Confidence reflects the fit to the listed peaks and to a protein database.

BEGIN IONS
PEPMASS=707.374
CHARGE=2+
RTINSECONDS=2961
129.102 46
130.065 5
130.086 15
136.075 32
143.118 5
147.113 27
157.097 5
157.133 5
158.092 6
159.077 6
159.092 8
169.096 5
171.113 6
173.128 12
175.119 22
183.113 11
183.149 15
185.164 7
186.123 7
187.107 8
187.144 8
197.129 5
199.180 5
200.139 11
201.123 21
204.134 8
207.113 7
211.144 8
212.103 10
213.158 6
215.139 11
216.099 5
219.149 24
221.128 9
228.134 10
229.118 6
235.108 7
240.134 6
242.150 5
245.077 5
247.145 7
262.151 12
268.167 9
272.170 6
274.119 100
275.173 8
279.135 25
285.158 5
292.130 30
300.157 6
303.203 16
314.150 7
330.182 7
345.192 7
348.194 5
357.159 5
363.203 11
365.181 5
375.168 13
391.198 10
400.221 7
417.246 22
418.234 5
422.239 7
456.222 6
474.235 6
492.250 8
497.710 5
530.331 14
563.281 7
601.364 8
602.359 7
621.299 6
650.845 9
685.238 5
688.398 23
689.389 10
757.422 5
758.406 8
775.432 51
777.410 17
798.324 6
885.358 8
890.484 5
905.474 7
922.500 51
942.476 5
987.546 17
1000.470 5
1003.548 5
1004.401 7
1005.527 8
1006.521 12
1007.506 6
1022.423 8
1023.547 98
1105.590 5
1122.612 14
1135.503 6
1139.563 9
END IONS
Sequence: GSFVTFSSALNGVK
Probability correct: 99%
Chemical formula: C64H100N16O20 | Calculated mass: 1412.7300 Da | Matched intensity: 59% | Bonds covered: 10 of 13 | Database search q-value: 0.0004 | Precursor neutral mass: 1412.733 Da | Order not fixed by the main ion series: G1-F3, G12-V13
Explained peaks:
m/z 129.102: y1-H2O
m/z 130.086: y1-NH3
m/z 147.113: y1
m/z 157.097: int GV
m/z 159.077: int SA
m/z 173.128: int VT-CO
m/z 183.113: int VT-H2O
m/z 200.139: int LN-CO
m/z 201.123: int VT
m/z 207.113: int SF-CO
m/z 219.149: int FV-CO
m/z 228.134: int LN
m/z 235.108: int SF
m/z 247.145: int FV
m/z 274.119: b3-H2O
m/z 285.158: int LNG
m/z 292.130: b3
m/z 303.203: y3
m/z 330.182: int FVT-H2O
m/z 348.194: int FVT
m/z 363.203: a4
m/z 391.198: b4
m/z 400.221: y4-NH3
m/z 417.246: y4
m/z 474.235: b5-H2O
m/z 492.250: b5
m/z 530.331: y5
m/z 601.364: y6
m/z 621.299: b6-H2O
m/z 688.398: y7
m/z 757.422: y8-H2O
m/z 758.406: y8-NH3
m/z 775.432: y8
m/z 905.474: y9-NH3
m/z 922.500: y9
m/z 1006.521: y10-NH3
m/z 1023.547: y10
m/z 1105.590: y11-NH3
m/z 1122.612: y11

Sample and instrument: Protease for the digest: trypsin. The spectra were recorded on Orbitrap Fusion Lumos.